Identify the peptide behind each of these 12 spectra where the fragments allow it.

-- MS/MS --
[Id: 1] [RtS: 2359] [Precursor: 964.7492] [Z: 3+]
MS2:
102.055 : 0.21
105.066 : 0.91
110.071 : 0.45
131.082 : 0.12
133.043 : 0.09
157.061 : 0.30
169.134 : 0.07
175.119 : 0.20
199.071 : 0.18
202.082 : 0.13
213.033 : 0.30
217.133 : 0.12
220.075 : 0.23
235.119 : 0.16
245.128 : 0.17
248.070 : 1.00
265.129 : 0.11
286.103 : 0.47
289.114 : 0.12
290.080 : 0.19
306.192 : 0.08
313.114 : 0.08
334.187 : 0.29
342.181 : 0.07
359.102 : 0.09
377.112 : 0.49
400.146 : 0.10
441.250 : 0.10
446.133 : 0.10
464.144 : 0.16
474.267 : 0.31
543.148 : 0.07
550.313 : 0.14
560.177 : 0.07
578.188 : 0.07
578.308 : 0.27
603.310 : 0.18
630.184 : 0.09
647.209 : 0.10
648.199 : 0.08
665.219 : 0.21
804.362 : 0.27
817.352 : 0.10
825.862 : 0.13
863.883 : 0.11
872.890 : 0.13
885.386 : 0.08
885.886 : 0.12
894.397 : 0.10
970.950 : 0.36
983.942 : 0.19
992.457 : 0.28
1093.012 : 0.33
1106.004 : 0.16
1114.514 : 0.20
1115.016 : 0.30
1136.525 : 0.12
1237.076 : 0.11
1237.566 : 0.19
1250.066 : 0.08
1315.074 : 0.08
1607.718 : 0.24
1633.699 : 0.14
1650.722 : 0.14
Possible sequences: none found

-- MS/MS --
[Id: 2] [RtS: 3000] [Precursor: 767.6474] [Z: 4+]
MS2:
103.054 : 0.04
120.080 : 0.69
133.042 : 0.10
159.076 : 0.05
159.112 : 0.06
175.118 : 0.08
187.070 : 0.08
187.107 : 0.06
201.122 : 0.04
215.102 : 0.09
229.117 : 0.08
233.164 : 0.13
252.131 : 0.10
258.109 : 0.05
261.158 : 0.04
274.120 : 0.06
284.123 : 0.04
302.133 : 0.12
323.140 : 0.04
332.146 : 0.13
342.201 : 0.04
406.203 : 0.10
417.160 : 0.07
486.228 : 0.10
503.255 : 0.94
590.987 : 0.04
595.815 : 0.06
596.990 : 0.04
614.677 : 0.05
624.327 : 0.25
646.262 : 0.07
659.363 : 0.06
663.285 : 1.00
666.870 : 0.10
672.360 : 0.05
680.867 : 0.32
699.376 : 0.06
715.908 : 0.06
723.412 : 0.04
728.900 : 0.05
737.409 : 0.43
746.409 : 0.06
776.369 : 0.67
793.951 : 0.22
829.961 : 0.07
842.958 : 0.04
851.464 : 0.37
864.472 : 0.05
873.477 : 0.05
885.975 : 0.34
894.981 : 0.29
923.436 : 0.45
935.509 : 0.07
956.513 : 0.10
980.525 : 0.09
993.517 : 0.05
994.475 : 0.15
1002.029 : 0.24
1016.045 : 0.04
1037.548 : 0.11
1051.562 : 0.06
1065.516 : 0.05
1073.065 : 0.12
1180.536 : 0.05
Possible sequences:
- RLEK[Carbamyl]EVGTPHGIILDSVDAAFIC[Carbamidomethyl]PGSSR | about even, 50%
- [Carbamyl]-RLEKEVGTPHGIILDSVDAAFIC[Carbamidomethyl]PGSSR | less likely, 30%
- something unlisted | less likely, 20%
The peaks do not settle the modification site.
Marked peaks (first sequence): F immonium (120.080) | C(cam) immonium (133.042) | GT internal (159.076) | SV-CO internal (159.112) | y1 (175.118) | DA internal (187.070) | SV internal (187.107) | EV-CO internal (201.122) | VD internal (215.102) | EV internal (229.117) | FI-CO internal (233.164) | y5++ (252.131) | DAA internal (258.109) | FI internal (261.158) | IC[Carbamidomethyl] internal (274.120) | DSV-H2O internal (284.123) | DSV internal (302.133) | y6-H2O++ (323.140) | y6++ (332.146) | ILD internal (342.201) | y4 (406.203) | DSVD internal (417.160) | y5-NH3 (486.228) | y5 (503.255) | b10++ (595.815) | b16+++ (596.990) | b11++ (624.327) | y6-NH3 (646.262) | y6 (663.285) | b12-NH3++ (672.360) | b12++ (680.867) | b5 (699.376) | b13-NH3++ (728.900) | b13++ (737.409) | y7 (776.369) | b14++ (793.951) | b15-NH3++ (842.958) | b15++ (851.464) | b16-H2O++ (885.975) | b16++ (894.981) | y8 (923.436) | b17-H2O++ (935.509) | b8 (956.513) | b18-NH3++ (993.517) | y9 (994.475) | b18++ (1002.029) | b19++ (1037.548) | y10 (1065.516) | b20++ (1073.065) | y11 (1180.536)

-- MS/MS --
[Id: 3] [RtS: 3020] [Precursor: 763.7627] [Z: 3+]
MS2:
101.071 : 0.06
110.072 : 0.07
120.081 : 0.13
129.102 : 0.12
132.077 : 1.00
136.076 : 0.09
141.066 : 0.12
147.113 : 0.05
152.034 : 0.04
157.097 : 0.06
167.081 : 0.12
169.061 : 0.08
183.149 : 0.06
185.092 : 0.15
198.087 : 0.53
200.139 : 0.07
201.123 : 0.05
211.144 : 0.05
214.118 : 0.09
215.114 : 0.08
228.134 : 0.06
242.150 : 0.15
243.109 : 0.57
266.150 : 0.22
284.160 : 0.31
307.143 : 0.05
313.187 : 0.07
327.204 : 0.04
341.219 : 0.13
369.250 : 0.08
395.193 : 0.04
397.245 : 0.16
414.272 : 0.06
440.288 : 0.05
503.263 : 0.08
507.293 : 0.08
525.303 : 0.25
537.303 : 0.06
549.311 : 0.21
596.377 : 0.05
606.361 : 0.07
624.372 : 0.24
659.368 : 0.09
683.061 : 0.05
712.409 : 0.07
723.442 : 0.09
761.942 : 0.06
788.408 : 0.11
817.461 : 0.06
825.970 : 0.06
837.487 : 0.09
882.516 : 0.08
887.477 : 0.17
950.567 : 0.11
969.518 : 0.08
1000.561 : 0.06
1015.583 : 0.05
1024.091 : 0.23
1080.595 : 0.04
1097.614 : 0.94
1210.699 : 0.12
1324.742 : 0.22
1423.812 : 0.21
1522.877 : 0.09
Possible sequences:
- [Carbamidomethyl]-GQPSVLQVVNLPIVERPVC[Carbamidomethyl]K | more likely than not, 65%
- something unlisted | less likely, 35%
Marked peaks: Q immonium (101.071) | y1-H2O (129.102) | y1 (147.113) | PS-CO internal (157.097) | PS-H2O internal (167.081) | LP-CO internal (183.149) | PS internal (185.092) | QV-CO internal (200.139) | LP internal (211.144) | VN internal (214.118) | a2 (215.114) | QV internal (228.134) | LQ internal (242.150) | b2 (243.109) | PSV-H2O internal (266.150) | PSV internal (284.160) | y2 (307.143) | VVN internal (313.187) | QVV internal (327.204) | VLQ internal (341.219) | PSVL internal (397.245) | VLQV internal (440.288) | y4 (503.263) | PSVLQ internal (525.303) | y9++ (549.311) | PSVLQV internal (624.372) | y5 (659.368) | y18+++ (683.061) | y12++ (712.409) | y13++ (761.942) | y6 (788.408) | y14-NH3++ (817.461) | y14++ (825.970) | y15++ (882.516) | y7 (887.477) | y8 (1000.561) | y18-NH3++ (1015.583) | y18++ (1024.091) | y9-NH3 (1080.595) | y9 (1097.614) | y10 (1210.699) | y11 (1324.742) | y12 (1423.812) | y13 (1522.877)

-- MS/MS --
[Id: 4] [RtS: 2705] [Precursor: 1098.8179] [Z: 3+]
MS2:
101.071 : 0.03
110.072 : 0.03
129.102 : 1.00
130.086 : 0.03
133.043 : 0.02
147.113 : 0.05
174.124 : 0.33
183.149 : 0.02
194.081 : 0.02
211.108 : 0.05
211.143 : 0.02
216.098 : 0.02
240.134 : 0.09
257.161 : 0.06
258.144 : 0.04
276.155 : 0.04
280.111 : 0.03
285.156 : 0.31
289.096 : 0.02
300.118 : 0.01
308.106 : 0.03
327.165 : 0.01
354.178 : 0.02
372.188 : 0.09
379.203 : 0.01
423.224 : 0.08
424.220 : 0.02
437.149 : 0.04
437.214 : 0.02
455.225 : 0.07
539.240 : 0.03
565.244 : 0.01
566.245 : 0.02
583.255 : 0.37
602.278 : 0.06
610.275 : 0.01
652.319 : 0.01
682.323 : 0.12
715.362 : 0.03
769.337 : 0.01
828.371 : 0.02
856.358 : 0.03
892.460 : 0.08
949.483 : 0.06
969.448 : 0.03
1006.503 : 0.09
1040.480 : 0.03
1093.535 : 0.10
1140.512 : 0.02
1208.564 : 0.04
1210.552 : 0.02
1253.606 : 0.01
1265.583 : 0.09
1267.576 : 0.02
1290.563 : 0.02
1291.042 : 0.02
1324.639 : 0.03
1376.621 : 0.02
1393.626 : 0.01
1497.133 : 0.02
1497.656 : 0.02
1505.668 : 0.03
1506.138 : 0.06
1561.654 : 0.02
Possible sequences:
- [Carbamidomethyl]-VQSTELC[Carbamidomethyl]AGHLAGGTDSC[Carbamidomethyl]QGDSGGPLVC[Carbamidomethyl]FEK | more likely than not, 65%
- something unlisted | less likely, 35%
Marked peaks: Q immonium (101.071) | H immonium (110.072) | a1 (129.102) | y1-NH3 (130.086) | C(cam) immonium (133.043) | y1 (147.113) | PL-CO internal (183.149) | PL internal (211.143) | QS internal (216.098) | a2 (257.161) | y2-H2O (258.144) | y2 (276.155) | C[Carbamidomethyl]F-CO internal (280.111) | b2 (285.156) | C[Carbamidomethyl]Q internal (289.096) | C[Carbamidomethyl]F internal (308.106) | b3-H2O (354.178) | b3 (372.188) | y3 (423.224) | C[Carbamidomethyl]FE internal (437.149) | b4-H2O (455.225) | y4-H2O (565.244) | y4 (583.255) | b5 (602.278) | y5 (682.323) | b6 (715.362) | y7 (892.460) | y8 (949.483) | y9 (1006.503) | y10 (1093.535) | b10 (1140.512) | y11 (1208.564) | y12 (1265.583) | b12 (1324.639) | y13-NH3 (1376.621) | y29-NH3++ (1497.133)

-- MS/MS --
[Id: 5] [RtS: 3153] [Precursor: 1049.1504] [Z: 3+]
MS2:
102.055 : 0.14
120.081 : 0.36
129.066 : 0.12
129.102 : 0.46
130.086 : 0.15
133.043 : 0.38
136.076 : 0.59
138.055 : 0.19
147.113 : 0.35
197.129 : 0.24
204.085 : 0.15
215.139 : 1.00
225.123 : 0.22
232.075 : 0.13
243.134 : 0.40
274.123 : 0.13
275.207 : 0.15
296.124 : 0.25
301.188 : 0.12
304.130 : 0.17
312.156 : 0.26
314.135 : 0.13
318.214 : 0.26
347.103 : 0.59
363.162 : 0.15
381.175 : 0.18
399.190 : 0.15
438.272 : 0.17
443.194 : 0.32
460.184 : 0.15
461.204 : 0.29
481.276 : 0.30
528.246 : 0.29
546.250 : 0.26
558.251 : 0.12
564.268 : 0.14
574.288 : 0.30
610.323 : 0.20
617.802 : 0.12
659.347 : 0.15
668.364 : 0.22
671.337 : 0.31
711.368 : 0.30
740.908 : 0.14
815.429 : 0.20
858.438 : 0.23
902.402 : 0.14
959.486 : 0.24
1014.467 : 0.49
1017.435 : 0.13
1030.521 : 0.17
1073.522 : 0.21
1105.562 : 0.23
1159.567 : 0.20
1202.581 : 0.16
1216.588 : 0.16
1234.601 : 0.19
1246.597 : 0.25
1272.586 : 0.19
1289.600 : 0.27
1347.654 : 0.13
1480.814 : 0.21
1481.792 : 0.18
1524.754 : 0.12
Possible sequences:
- ELSSFIDKGQELC[Carbamidomethyl]ADYSENTFTEYK[Carbamyl]K | highly likely, 90%
PTMs: carbamidomethylation on C13 and carbamylation on K25; Mass error: +1.9 ppm; Intensity explained: 60%; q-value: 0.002
Marked peaks: a1 (102.055) | F immonium (120.081) | y1-H2O (129.102) | y1-NH3 (130.086) | C(cam) immonium (133.043) | Y immonium (136.076) | y1 (147.113) | a2 (215.139) | b2-H2O (225.123) | C[Carbamidomethyl]A internal (232.075) | b2 (243.134) | LC[Carbamidomethyl] internal (274.123) | y2-NH3 (301.188) | b3-H2O (312.156) | y2 (318.214) | C[Carbamidomethyl]AD internal (347.103) | b4-H2O (399.190) | LC[Carbamidomethyl]AD internal (460.184) | y3 (481.276) | b5-H2O (546.250) | b5 (564.268) | y4 (610.323) | b11++ (617.802) | b6-H2O (659.347) | y5 (711.368) | y6 (858.438) | y7 (959.486) | y8 (1073.522) | b10 (1105.562) | y9 (1202.581) | b11-H2O (1216.588) | b11 (1234.601) | y10-NH3 (1272.586) | y10 (1289.600)

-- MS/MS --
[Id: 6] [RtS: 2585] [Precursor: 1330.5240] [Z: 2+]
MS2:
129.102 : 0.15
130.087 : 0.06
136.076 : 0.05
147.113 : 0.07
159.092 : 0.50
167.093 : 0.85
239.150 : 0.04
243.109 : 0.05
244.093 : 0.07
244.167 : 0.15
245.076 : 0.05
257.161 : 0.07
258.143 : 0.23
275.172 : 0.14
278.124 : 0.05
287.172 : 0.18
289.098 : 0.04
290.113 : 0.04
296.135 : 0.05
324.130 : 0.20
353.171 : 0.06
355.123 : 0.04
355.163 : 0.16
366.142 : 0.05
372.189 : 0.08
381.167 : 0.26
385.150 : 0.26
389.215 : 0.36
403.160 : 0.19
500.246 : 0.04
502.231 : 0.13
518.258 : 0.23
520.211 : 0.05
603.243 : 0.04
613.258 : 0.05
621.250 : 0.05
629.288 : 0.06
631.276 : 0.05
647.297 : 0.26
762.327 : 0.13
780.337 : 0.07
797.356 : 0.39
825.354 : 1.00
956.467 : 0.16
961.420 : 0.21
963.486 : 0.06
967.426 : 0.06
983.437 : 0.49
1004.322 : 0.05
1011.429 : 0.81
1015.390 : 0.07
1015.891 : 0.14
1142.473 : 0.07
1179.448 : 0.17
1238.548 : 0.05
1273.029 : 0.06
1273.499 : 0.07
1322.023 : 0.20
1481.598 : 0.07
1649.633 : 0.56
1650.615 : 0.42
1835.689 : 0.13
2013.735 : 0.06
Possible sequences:
- DTWVEH[Carbamidomethyl]WPEEDEC[Carbamidomethyl]QDEENQK | more likely than not, 75%
- something unlisted | less likely, 25%
Marked peaks: y1-H2O (129.102) | y1-NH3 (130.087) | y1 (147.113) | W immonium (159.092) | NQ internal (243.109) | QD internal (244.093) | ED internal (245.076) | y2-H2O (257.161) | y2-NH3 (258.143) | y2 (275.172) | C[Carbamidomethyl]Q internal (289.098) | EH[Carbamidomethyl]-CO internal (296.135) | EH[Carbamidomethyl] internal (324.130) | H[Carbamidomethyl]W-CO internal (353.171) | y3-NH3 (372.189) | H[Carbamidomethyl]W internal (381.167) | b3-H2O (385.150) | y3 (389.215) | b3 (403.160) | y4-H2O (500.246) | b4 (502.231) | y4 (518.258) | b5-H2O (613.258) | y5-H2O (629.288) | b5 (631.276) | y5 (647.297) | y6 (762.327) | a6 (797.356) | b6 (825.354) | a7 (983.437) | b7 (1011.429) | y15++ (1015.390) | y15++ isotope (1015.891) | y9 (1179.448) | y19++ (1273.029) | precursor-NH3++ (1322.023) | b11 (1481.598) | y13 (1649.633) | y14 (1835.689) | b15 (2013.735)

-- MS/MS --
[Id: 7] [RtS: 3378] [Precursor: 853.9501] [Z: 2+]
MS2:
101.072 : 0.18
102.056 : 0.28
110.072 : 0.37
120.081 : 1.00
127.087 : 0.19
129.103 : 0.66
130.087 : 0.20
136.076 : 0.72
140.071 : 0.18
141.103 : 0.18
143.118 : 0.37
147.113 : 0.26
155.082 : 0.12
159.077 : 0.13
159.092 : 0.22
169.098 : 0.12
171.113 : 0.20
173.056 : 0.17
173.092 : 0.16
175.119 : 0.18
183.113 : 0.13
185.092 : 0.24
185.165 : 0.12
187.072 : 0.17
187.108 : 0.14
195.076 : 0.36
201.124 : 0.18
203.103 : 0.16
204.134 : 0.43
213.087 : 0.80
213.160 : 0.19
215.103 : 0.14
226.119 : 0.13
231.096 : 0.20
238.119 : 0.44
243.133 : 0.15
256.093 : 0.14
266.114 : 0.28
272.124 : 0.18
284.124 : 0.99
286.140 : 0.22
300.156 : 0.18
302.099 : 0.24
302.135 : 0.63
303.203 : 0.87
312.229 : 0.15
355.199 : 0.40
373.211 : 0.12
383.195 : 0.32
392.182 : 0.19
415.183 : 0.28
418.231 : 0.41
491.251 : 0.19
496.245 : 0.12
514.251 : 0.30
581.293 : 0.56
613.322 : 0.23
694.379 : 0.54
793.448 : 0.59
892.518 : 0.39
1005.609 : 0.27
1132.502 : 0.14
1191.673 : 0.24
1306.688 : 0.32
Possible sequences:
- ETAVDGELVVLYDVK[Carbamidomethyl] | less likely, 25%
- ETAVDGELVVLYD[Carbamidomethyl]VK | less likely, 15%
- something unlisted | about even, 60%
The peaks do not settle the modification site.
Marked peaks (first sequence): a1 (102.056) | Y immonium (136.076) | AV-CO internal (143.118) | TA-H2O internal (155.082) | GE-CO internal (159.077) | AV internal (171.113) | DG internal (173.056) | TA internal (173.092) | LV-CO internal (185.165) | GE internal (187.072) | y1-NH3 (187.108) | a2 (203.103) | y1 (204.134) | b2-H2O (213.087) | LV internal (213.160) | VD internal (215.103) | b2 (231.096) | EL internal (243.133) | VDG internal (272.124) | b3-H2O (284.124) | AVD internal (286.140) | GEL internal (300.156) | DGE internal (302.099) | b3 (302.135) | y2 (303.203) | LVV internal (312.229) | b4-H2O (383.195) | LYD internal (392.182) | DGEL internal (415.183) | y3 (418.231) | VLYD internal (491.251) | y4 (581.293) | y5 (694.379) | y6 (793.448) | y7 (892.518) | y8 (1005.609) | y10 (1191.673) | y11 (1306.688)

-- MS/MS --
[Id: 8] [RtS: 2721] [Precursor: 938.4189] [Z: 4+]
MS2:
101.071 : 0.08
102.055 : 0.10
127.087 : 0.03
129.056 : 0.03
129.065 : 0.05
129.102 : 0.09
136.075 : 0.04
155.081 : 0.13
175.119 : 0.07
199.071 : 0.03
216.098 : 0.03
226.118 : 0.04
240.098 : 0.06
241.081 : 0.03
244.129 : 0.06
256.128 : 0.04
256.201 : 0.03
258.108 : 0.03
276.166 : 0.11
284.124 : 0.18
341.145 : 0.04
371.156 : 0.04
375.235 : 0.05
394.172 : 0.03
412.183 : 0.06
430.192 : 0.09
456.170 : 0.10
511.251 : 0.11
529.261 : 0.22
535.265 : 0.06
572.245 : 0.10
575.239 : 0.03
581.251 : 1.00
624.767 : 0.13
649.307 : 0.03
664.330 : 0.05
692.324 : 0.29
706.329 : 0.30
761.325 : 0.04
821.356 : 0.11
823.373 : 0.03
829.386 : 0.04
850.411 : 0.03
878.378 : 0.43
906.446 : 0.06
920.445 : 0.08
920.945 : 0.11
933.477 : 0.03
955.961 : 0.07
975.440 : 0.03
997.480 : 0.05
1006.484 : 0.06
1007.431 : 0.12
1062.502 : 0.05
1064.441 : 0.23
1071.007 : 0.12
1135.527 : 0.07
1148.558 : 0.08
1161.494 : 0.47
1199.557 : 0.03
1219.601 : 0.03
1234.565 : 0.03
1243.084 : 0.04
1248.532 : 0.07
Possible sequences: unknown

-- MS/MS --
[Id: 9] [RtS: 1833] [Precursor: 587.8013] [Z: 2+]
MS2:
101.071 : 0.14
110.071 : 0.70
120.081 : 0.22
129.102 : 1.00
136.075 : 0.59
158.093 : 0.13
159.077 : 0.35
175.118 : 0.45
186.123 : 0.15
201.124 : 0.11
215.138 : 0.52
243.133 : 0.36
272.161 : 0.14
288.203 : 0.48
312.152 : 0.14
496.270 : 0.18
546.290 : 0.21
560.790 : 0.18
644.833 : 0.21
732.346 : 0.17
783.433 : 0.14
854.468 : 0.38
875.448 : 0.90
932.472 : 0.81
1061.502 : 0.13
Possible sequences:
- IESLE[Carbamidomethyl]EEIR | more likely than not, 70%
- something unlisted | less likely, 30%
Marked peaks: y1-NH3 (158.093) | y1 (175.118) | a2 (215.138) | b2 (243.133) | y2 (288.203) | b3-H2O (312.152) | y4 (546.290) | y5 (732.346) | y7 (932.472) | y8 (1061.502)

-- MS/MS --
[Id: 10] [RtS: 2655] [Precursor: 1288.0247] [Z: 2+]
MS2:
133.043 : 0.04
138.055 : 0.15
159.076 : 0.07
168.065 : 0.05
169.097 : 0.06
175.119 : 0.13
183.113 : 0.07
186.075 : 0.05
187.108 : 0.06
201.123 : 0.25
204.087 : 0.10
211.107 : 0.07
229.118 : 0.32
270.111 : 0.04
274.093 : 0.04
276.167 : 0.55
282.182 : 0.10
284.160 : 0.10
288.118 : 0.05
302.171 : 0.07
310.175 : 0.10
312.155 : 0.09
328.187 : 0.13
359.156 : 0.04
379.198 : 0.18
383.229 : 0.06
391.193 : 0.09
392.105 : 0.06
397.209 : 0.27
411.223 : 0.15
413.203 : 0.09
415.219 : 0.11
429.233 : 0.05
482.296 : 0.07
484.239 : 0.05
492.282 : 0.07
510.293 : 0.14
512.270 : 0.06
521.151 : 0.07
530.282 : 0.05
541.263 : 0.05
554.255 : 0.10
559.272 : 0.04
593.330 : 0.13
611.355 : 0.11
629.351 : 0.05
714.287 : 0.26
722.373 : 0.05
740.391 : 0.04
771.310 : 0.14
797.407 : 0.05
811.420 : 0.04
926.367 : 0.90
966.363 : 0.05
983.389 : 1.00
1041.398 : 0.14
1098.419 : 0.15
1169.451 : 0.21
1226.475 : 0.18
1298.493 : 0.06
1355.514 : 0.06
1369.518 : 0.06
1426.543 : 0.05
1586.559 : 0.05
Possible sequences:
- EVVSLTEAC[Carbamidomethyl]C[Carbamidomethyl]AEGADPD[Carbamidomethyl]C[Carbamidomethyl]YDTR | more likely than not, 65%
- EVVSLTEAC[Carbamidomethyl]C[Carbamidomethyl]AEGAD[Carbamidomethyl]PDC[Carbamidomethyl]YDTR | less likely, 10%
- something unlisted | less likely, 25%
The peaks do not settle the modification site.
Marked peaks (first sequence): C(cam) immonium (133.043) | VS-H2O internal (169.097) | y1 (175.119) | VS internal (187.108) | a2 (201.123) | b2-H2O (211.107) | b2 (229.118) | PD[Carbamidomethyl] internal (270.111) | y2 (276.167) | SLT-H2O internal (284.160) | SLT internal (302.171) | b3-H2O (310.175) | b3 (328.187) | y3 (391.193) | AC[Carbamidomethyl]C[Carbamidomethyl] internal (392.105) | b4-H2O (397.209) | b4 (415.219) | b5-H2O (510.293) | EAC[Carbamidomethyl]C[Carbamidomethyl] internal (521.151) | y4 (554.255) | b6 (629.351) | y5 (714.287) | b8-H2O (811.420) | y7-NH3 (966.363) | y7 (983.389) | y8 (1098.419) | y9 (1169.451) | y10 (1226.475) | y11 (1355.514) | y12 (1426.543)

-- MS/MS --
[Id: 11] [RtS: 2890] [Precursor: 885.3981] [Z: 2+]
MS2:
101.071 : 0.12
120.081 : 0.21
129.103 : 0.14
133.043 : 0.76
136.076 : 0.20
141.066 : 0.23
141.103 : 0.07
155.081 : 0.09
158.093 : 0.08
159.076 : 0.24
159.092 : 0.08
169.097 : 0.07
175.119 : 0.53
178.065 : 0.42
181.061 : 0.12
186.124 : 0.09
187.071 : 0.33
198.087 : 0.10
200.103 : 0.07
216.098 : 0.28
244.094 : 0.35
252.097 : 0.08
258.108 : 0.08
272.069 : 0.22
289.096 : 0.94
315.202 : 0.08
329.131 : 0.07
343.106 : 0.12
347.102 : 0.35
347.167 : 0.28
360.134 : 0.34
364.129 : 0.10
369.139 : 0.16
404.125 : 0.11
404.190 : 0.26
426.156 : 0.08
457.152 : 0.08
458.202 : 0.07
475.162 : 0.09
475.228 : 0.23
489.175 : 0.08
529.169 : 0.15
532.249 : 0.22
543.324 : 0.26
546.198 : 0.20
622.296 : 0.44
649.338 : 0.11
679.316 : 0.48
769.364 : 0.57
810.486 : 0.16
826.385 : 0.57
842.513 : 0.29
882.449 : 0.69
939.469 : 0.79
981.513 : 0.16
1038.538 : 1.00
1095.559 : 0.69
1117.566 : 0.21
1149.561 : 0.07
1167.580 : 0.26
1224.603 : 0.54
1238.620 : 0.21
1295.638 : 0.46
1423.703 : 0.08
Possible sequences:
- GEC[Carbamidomethyl]QAEGVLFFQGD[Carbamidomethyl]R | about even, 45%
- GEC[Carbamidomethyl]QAE[Carbamidomethyl]GVLFFQGDR | about even, 40%
- something unlisted | less likely, 15%
The peaks do not settle the modification site.
Marked peaks (first sequence): Q immonium (101.071) | F immonium (120.081) | C(cam) immonium (133.043) | y1-NH3 (158.093) | a2 (159.076) | y1 (175.119) | b2 (187.071) | QA internal (200.103) | AEG internal (258.108) | C[Carbamidomethyl]Q internal (289.096) | b3 (347.102) | y2 (347.167) | C[Carbamidomethyl]QA internal (360.134) | y3 (404.190) | b4-H2O (457.152) | b4 (475.162) | EC[Carbamidomethyl]QA internal (489.175) | b5-NH3 (529.169) | y4 (532.249) | b5 (546.198) | y5 (679.316) | y6 (826.385) | y7 (939.469) | y8 (1038.538) | y9 (1095.559) | y10 (1224.603) | y11 (1295.638) | y12 (1423.703)

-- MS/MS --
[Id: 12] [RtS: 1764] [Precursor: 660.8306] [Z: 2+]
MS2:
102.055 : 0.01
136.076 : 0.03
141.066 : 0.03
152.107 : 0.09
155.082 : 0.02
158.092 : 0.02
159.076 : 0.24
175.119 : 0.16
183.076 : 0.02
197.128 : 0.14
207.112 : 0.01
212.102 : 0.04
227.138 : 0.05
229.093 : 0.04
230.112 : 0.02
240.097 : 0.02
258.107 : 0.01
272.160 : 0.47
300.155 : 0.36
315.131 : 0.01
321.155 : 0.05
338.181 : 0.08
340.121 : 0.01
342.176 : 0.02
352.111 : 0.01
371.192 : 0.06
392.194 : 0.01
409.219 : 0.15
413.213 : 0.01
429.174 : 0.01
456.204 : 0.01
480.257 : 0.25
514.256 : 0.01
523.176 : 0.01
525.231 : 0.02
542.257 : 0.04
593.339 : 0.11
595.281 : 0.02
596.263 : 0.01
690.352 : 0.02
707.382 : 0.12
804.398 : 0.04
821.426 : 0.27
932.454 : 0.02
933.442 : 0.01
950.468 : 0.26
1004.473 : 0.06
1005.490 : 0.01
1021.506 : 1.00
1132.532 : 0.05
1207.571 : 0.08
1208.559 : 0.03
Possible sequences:
- LE[Carbamidomethyl]AENNLAAYR | about even, 55%
- [Carbamidomethyl]-LEAENNLAAYR | less likely, 35%
The peaks do not settle the modification site.
Marked peaks (first sequence): E immonium (102.055) | Y immonium (136.076) | y1-NH3 (158.092) | y1 (175.119) | NN internal (229.093) | E[Carbamidomethyl]A-CO internal (230.112) | E[Carbamidomethyl]A-H2O internal (240.097) | E[Carbamidomethyl]A internal (258.107) | a2 (272.160) | b2 (300.155) | AEN internal (315.131) | y2-NH3 (321.155) | y2 (338.181) | NNL internal (342.176) | b3 (371.192) | y3-NH3 (392.194) | y3 (409.219) | NNLA internal (413.213) | AENN internal (429.174) | y4 (480.257) | y5 (593.339) | y10-H2O++ (595.281) | b5-H2O (596.263) | y6-NH3 (690.352) | y6 (707.382) | y7-NH3 (804.398) | y7 (821.426) | y8-H2O (932.454) | y8-NH3 (933.442) | y8 (950.468) | y9-NH3 (1004.473) | y9 (1021.506) | y10 (1207.571)

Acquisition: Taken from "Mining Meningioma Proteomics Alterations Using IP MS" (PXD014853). The sample originates from Homo sapiens. Interaction partners of Annexin A2 (ANXA2) were sought in meningioma brain tumor tissue by immunoprecipitation with an ANXA2-specific antibody followed by LC-MS/MS. This belongs to a larger proteomics study of meningioma grades versus non-tumor controls. Recorded for this sample: material: brain tumor tissue lysate; treatment: immunoprecipitation with anti-ANXA2 antibody; extract: ANXA2 immunoprecipitate, SDS-PAGE separated. For digestion, trypsin was used. Peptides were fragmented with HCD and the spectra were recorded on Q Exactive.